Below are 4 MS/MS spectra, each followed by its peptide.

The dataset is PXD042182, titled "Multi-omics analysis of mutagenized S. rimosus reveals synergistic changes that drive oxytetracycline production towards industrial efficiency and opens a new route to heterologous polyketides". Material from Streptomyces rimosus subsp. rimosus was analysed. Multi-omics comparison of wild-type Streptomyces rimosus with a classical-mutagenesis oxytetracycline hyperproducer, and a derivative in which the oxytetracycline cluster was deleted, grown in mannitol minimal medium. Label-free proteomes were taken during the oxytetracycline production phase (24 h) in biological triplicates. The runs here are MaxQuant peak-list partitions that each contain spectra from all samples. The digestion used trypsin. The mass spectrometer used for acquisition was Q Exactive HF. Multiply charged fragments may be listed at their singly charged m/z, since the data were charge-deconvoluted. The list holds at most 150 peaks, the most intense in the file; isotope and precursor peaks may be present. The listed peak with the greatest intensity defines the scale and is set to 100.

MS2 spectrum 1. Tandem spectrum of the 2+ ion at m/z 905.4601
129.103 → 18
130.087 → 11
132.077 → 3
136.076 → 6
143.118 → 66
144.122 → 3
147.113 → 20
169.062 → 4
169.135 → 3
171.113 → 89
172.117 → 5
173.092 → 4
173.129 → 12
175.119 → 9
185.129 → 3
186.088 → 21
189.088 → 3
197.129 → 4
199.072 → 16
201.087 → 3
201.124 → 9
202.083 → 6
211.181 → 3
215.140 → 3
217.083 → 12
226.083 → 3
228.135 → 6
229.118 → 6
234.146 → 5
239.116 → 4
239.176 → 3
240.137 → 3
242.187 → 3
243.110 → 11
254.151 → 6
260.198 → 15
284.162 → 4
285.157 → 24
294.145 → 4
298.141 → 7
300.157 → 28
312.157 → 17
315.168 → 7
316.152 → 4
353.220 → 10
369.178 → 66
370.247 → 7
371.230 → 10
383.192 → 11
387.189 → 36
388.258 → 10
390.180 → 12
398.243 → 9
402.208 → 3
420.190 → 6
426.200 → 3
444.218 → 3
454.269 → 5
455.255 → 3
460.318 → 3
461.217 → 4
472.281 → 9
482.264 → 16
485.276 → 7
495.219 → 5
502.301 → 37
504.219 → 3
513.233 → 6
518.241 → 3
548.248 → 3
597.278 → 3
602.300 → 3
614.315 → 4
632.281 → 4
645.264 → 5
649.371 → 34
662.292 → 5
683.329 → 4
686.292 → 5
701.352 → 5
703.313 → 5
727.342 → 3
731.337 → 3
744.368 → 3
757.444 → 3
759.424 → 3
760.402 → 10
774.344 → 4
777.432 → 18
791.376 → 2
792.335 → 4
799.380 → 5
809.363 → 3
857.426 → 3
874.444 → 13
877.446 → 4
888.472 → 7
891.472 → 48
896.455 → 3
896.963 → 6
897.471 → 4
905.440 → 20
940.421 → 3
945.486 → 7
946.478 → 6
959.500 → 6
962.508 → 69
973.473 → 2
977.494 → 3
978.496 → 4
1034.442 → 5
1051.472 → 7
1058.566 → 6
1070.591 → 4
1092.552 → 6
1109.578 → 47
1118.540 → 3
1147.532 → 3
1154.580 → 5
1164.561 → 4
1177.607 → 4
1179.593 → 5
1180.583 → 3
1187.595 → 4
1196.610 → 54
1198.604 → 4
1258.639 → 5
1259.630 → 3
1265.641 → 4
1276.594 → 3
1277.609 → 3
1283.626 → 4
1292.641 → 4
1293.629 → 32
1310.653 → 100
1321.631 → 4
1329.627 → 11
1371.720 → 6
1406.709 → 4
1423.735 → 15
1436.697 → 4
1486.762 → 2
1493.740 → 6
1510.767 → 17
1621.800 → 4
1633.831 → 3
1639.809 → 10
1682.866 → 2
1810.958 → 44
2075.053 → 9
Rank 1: AVESINSFANQFNQIK 99%
Backbone bonds with an ion: 14 of 15
Taxon: Streptomyces rimosus
Order taken from the database: A1-V2
Peak labels: {"147.113": "y1", "260.198": "y2", "388.258": "y3", "502.301": "y4", "649.371": "y5", "777.432": "y6", "891.472": "y7", "962.508": "y8", "1109.578": "y9", "1196.610": "y10", "1310.653": "y11", "1423.735": "y12", "1510.767": "y13", "1639.809": "y14", "171.113": "b2", "300.157": "b3", "387.189": "b4", "614.315": "b6", "701.352": "b7", "129.103": "y1-H2O", "130.087": "y1-NH3", "242.187": "y2-H2O", "370.247": "y3-H2O", "371.230": "y3-NH3", "485.276": "y4-NH3", "760.402": "y6-NH3", "874.444": "y7-NH3", "945.486": "y8-NH3", "1092.552": "y9-NH3", "1179.593": "y10-NH3", "1292.641": "y11-H2O", "1293.629": "y11-NH3", "1406.709": "y12-NH3", "1493.740": "y13-NH3", "1621.800": "y14-H2O", "369.178": "b4-H2O", "482.264": "b5-H2O", "683.329": "b7-H2O", "143.118": "a2", "896.455": "parent-H2O^2+", "896.963": "parent-NH3^2+", "173.129": "internal SI-CO", "186.088": "internal AN", "189.088": "internal ES-CO", "199.072": "internal ES-H2O", "201.124": "internal SI", "202.083": "internal NS", "217.083": "internal ES", "228.135": "internal IN", "229.118": "internal VE", "243.110": "internal NQ", "298.141": "internal VES-H2O", "315.168": "internal SIN", "316.152": "internal VES", "390.180": "internal NQF", "420.190": "internal NSFA", "461.217": "internal FANQ", "504.219": "internal NQFN", "518.241": "internal QFNQ", "144.122": "a2 iso1", "172.117": "b2 iso1", "897.471": "parent-NH3^2+ iso1"}

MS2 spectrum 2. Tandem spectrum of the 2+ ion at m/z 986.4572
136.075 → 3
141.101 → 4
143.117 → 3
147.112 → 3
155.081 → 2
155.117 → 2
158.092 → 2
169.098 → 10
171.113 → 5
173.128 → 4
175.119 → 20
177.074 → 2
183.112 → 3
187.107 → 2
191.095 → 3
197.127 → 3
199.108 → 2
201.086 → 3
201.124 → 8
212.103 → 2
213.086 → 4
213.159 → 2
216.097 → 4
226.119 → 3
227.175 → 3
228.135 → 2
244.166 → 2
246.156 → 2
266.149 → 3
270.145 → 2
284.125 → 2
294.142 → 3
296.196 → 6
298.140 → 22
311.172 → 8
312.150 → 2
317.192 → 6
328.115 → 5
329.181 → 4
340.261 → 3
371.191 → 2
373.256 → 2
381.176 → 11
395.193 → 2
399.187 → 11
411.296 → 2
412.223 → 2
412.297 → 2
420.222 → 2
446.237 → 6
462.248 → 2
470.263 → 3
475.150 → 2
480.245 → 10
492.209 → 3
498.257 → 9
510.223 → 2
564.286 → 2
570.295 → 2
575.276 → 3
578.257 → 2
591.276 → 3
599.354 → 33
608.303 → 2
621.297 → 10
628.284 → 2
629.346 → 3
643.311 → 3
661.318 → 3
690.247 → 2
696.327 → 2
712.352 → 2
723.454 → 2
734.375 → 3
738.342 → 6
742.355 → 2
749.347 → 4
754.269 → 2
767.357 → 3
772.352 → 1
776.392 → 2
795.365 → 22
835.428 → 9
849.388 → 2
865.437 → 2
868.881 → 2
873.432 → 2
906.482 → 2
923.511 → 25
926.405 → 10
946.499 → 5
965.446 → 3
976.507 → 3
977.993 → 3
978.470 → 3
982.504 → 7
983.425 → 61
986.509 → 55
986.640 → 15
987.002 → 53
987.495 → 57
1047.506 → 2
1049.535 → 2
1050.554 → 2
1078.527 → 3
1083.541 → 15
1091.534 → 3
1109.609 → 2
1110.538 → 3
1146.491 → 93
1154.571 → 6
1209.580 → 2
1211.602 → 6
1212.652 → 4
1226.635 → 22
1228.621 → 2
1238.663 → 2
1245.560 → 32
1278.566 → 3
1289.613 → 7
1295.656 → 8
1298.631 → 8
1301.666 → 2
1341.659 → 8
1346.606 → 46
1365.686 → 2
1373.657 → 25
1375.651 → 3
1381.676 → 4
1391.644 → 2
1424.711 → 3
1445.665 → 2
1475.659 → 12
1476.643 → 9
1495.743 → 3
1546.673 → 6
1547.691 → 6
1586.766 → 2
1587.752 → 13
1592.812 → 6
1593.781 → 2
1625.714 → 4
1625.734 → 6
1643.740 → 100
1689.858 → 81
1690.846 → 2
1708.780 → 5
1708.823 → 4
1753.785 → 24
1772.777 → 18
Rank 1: LSQPAETVYGMGYEEAAR 99%
Backbone bonds with an ion: 16 of 17
Taxon: Streptomyces rimosus
Order taken from the database: L1-S2
Peak labels: {"175.119": "y1", "246.156": "y2", "317.192": "y3", "446.237": "y4", "575.276": "y5", "738.342": "y6", "795.365": "y7", "926.405": "y8", "983.425": "y9", "1146.491": "y10", "1245.560": "y11", "1346.606": "y12", "1475.659": "y13", "1546.673": "y14", "1643.740": "y15", "201.124": "b2", "329.181": "b3", "158.092": "y1-NH3", "1625.734": "y15-H2O", "1753.785": "y16-H2O", "183.112": "b2-H2O", "311.172": "b3-H2O", "480.245": "b5-NH3", "608.303": "b6-H2O", "173.128": "a2", "141.101": "internal PA-CO", "169.098": "internal PA", "201.086": "internal AE", "216.097": "internal SQ", "226.119": "internal QP", "298.140": "internal PAE", "399.187": "internal PAET", "498.257": "internal PAETV", "661.318": "internal PAETVY", "136.075": "imm(Y)"}

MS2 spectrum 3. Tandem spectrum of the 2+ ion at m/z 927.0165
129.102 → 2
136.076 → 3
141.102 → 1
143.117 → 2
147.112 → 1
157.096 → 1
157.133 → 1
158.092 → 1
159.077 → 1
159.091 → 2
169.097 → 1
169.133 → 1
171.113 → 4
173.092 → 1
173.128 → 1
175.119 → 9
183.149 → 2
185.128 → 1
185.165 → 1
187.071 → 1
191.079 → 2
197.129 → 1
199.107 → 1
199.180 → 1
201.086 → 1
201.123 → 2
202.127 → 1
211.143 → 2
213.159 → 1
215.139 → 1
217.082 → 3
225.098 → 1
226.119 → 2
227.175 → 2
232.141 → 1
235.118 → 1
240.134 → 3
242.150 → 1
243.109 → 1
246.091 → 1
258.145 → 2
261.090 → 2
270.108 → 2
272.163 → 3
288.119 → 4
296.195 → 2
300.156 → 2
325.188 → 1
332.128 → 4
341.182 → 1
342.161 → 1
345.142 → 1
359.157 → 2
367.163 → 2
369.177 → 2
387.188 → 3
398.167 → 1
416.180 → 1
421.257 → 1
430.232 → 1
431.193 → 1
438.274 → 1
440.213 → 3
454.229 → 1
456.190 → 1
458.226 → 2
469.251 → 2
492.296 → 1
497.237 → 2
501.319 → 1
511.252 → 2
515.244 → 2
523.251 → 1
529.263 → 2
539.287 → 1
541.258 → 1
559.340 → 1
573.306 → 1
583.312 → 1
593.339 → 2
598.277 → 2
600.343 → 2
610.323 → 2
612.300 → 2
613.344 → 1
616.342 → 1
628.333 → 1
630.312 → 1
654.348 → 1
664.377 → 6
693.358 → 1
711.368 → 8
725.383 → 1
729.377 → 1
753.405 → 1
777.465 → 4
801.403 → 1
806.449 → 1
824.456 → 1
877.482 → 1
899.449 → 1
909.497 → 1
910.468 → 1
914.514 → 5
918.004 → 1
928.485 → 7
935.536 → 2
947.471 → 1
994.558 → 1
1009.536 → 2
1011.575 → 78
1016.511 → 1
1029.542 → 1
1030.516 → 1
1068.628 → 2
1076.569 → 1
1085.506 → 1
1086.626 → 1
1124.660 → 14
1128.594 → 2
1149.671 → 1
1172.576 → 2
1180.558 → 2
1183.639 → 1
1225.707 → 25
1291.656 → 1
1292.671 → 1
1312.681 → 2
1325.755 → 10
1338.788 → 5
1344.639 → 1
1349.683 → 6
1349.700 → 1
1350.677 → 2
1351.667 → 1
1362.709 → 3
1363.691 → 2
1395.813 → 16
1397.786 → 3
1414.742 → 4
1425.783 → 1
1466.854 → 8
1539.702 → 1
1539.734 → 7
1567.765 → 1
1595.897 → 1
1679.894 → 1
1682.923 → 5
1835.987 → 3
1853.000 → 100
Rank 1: VASEAGLTLPHLATAFVR 99%
Backbone bonds with an ion: 16 of 17
Taxon: Streptomyces rimosus
Order taken from the database: F16-V17
Peak labels: {"175.119": "y1", "421.257": "y3", "492.296": "y4", "593.339": "y5", "664.377": "y6", "777.465": "y7", "914.514": "y8", "1011.575": "y9", "1124.660": "y10", "1225.707": "y11", "1338.788": "y12", "1395.813": "y13", "1466.854": "y14", "1595.897": "y15", "1682.923": "y16", "877.482": "y17^2+", "171.113": "b2", "258.145": "b3", "387.188": "b4", "458.226": "b5", "515.244": "b6", "628.333": "b7", "729.377": "b8", "1076.569": "b11", "158.092": "y1-NH3", "994.558": "y9-NH3", "240.134": "b3-H2O", "369.177": "b4-H2O", "440.213": "b5-H2O", "497.237": "b6-H2O", "610.323": "b7-H2O", "711.368": "b8-H2O", "824.456": "b9-H2O", "143.117": "a2", "430.232": "a5", "918.004": "parent-H2O^2+", "157.133": "internal LA-CO", "159.077": "internal AS", "173.092": "internal AT", "183.149": "internal LP-CO", "185.128": "internal LA", "197.129": "internal LT-H2O", "201.086": "internal EA", "211.143": "internal LP", "215.139": "internal LT", "217.082": "internal SE", "235.118": "internal PH", "242.150": "internal AGL", "270.108": "internal ASE-H2O", "272.163": "internal GLT", "288.119": "internal ASE", "345.142": "internal SEAG", "359.157": "internal ASEA"}

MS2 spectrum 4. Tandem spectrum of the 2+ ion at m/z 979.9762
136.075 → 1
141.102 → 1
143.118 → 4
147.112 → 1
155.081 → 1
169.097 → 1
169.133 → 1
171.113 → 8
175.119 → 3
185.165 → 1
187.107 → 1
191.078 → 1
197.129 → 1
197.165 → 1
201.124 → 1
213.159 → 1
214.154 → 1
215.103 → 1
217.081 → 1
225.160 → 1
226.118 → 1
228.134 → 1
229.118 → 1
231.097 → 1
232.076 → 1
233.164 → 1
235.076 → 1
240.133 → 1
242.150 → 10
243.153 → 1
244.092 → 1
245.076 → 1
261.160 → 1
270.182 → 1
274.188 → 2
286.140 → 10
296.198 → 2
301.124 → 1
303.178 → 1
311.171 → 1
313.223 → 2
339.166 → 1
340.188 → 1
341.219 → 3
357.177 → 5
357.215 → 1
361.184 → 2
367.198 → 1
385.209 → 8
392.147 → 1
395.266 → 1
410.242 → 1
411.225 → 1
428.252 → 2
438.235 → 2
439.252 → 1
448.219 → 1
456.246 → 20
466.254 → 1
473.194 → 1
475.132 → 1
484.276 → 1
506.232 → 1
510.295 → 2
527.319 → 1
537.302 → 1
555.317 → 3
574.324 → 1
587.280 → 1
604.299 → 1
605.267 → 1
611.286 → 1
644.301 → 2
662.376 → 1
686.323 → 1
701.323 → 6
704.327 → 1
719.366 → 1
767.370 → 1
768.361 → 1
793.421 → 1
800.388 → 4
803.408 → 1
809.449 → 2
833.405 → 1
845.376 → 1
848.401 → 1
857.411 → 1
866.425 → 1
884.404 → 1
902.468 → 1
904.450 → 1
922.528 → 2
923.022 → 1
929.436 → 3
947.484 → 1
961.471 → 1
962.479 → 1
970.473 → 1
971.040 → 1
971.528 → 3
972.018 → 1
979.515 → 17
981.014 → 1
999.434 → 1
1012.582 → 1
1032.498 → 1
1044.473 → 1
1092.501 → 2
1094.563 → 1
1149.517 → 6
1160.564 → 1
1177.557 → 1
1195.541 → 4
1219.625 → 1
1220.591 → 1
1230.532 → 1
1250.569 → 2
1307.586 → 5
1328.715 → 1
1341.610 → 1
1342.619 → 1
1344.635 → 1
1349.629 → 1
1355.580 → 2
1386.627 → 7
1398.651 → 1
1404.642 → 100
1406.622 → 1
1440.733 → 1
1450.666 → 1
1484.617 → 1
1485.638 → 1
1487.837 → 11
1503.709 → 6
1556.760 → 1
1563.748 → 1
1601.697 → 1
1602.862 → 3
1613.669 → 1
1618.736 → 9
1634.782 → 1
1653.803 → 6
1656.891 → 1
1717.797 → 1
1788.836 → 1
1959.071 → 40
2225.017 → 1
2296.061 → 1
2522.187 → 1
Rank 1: AVAVDVPGTGYEVGGPEGER 99%
Backbone bonds with an ion: 16 of 19
Taxon: Streptomyces rimosus
Order taken from the database: A1-V2, P16-E17, G18-E19
Peak labels: {"175.119": "y1", "361.184": "y3", "587.280": "y5", "644.301": "y6", "701.323": "y7", "800.388": "y8", "929.436": "y9", "1092.501": "y10", "1149.517": "y11", "1250.569": "y12", "1307.586": "y13", "1404.642": "y14", "1503.709": "y15", "1618.736": "y16", "1717.797": "y17", "1788.836": "y18", "171.113": "b2", "242.150": "b3", "341.219": "b4", "456.246": "b5", "555.317": "b6", "1386.627": "y14-H2O", "1601.697": "y16-NH3", "438.235": "b5-H2O", "537.302": "b6-H2O", "143.118": "a2", "214.154": "a3", "313.223": "a4", "428.252": "a5", "527.319": "a6", "155.081": "internal PG", "169.133": "internal VP-CO", "187.107": "internal VD-CO", "197.129": "internal VP", "201.124": "internal EV-CO", "215.103": "internal VD", "229.118": "internal EV", "270.182": "internal VAV", "286.140": "internal AVD", "311.171": "internal VGGP", "385.209": "internal VAVD", "411.225": "internal VDVP", "136.075": "imm(Y)", "243.153": "b3 iso1"}